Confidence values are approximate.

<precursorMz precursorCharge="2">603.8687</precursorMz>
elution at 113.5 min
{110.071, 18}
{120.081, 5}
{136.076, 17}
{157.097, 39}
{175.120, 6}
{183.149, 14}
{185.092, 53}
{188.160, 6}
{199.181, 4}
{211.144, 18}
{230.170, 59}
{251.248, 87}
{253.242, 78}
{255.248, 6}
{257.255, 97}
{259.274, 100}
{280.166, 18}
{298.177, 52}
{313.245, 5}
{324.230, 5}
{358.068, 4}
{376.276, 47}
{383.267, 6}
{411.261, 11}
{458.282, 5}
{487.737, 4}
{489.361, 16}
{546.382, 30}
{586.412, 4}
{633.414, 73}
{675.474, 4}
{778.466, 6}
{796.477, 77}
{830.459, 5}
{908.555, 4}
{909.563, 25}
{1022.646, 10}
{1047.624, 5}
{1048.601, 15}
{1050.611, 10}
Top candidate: SPLLYSGLK(tmt) [0.99]
Formula: C54[13C]4H96N11[15N]O15
Calculated monoisotopic mass: 1205.7223 Da
Backbone bonds with an ion: 7 of 8
Observed mass: 1205.723 Da
Explained peaks: immonium Y 136.076; a2 157.097; int(PL-CO) 183.149; b2 185.092; int(PL) 211.144; whole tag 230.170; b3-H2O 280.166; b3 298.177; int(PLL) 324.230; y1 376.276; a4 383.267; b4 411.261; y2 489.361; y3 546.382; y4 633.414; y5-H2O 778.466; y5 796.477; y6 909.563; y7 1022.646

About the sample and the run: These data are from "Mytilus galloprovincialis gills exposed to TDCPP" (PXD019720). Source organism: Mytilus galloprovincialis. Sample details: run type: fraction series; material: gills; mixed conditions: control, solvent control (acetone) and TDCPP 10 µg/L at 7 and 28 days; extract: high pH reversed-phase peptide fraction; fraction: fraction 5. Protease: trypsin. The mass spectrometer used for acquisition was LTQ Orbitrap Elite.